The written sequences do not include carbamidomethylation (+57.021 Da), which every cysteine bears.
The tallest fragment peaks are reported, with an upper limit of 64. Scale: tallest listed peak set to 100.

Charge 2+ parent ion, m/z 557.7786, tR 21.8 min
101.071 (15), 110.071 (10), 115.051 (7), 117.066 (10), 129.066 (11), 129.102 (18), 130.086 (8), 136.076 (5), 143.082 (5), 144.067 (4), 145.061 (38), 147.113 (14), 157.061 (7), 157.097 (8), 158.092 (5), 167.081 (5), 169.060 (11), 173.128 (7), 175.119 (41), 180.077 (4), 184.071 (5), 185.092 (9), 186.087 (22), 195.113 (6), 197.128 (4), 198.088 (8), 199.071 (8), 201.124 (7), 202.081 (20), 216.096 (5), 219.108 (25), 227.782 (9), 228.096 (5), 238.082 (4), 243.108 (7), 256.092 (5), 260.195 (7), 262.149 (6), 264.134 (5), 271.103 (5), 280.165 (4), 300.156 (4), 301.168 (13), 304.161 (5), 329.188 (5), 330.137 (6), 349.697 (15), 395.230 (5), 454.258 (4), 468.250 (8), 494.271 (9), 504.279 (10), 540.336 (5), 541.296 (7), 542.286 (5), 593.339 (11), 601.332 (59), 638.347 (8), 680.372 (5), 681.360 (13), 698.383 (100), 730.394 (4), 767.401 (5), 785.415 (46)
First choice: SGGQSPPSLER - 99%
Theoretical neutral mass: 1113.5415 Da
Matched intensity: 67%
Cleavages seen: 8 of 10
Protein match: Fatty acid synthase (FASN2, M9PB21)
Residues: 1121-1131
Order taken from the database: S1-G2, S8-L9
Interpreted peaks: y6 698.38; y5 601.33; y7 785.42; y1 175.12; b2 145.06; internal GQ 186.09; b3 202.08; Q immonium 101.07; y6++ 349.70; y5++ 301.17; y6-NH3 681.36; y4 504.28; a2 117.07; internal SP 185.09; internal QS-H2O 198.09; internal SP-CO 157.10; internal SL 201.12; internal GG 115.05; internal SL-CO 173.13; internal GGQ 243.11; b4 330.14; internal PP 195.11; y2 304.16; y1-NH3 158.09; y6-H2O 680.37; internal PPSL 395.23; b3-H2O 184.07; y7-H2O 767.40; internal SP-H2O 167.08; internal QS 216.10

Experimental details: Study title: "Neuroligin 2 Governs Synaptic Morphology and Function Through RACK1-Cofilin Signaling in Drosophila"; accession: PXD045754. Sampled organism(s): Drosophila melanogaster. Recorded for this sample: extract: affinity pull-down. Proteins were proteolysed with trypsin. Note that the data were acquired on Q Exactive with HCD fragmentation.